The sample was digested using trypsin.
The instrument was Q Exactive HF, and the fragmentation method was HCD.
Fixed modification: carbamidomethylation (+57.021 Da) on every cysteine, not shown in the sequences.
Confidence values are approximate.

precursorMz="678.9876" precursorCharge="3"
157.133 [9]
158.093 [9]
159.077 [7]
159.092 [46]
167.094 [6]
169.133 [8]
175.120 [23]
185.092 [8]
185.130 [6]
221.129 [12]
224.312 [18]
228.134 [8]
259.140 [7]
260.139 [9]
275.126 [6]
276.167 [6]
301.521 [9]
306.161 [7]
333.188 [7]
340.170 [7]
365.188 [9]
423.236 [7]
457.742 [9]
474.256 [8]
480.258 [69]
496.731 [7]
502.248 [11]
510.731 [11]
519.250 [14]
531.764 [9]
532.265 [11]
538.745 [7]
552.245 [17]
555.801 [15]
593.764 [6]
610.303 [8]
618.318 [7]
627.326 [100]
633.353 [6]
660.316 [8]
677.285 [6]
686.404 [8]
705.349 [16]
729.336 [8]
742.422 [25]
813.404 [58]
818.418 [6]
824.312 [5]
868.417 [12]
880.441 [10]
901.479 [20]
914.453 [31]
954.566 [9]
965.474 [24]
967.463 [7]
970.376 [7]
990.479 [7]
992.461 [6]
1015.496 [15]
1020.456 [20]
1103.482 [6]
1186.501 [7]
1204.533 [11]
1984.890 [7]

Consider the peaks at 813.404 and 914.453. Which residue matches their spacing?
A residue mass of 101.048, that of threonine (T), matches the observed gap of 101.049.

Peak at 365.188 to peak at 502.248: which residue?
For a gap of 137.060, the match is histidine (H), with residue mass 137.059.

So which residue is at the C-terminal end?
R, that is, arginine.

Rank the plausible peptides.
AGVHHGTSSGETTWFGFTR
Certainty: near certain

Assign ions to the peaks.
158.093: y1-NH3+ | 159.077: int GT | 159.092: W immonium | 175.120: y1+ | 228.134: b3+ | 259.140: y2-NH3+ | 275.126: int HH | 276.167: y2+ | 365.188: b4+ | 423.236: y3+ | 474.256: a5+ | 480.258: y4+ | 502.248: b5+ | 510.731: b11++ | 552.245: b12-H2O++ | 610.303: y5-NH3+ | 627.326: y5+ | 660.316: b7+ | 729.336: b8-H2O+ | 813.404: y6+ | 914.453: y7+ | 992.461: a11+ | 1015.496: y8+ | 1020.456: b11+ | 1103.482: b12-H2O+ | 1204.533: b13-H2O+
Probable co-eluting peptide: YMHNYNFPPYSVGETGR [z=3] - 333.188: y3+ | 519.250: y5+ | 618.318: y6+ | 705.349: y7+ | 868.417: y8+ | 965.474: y9+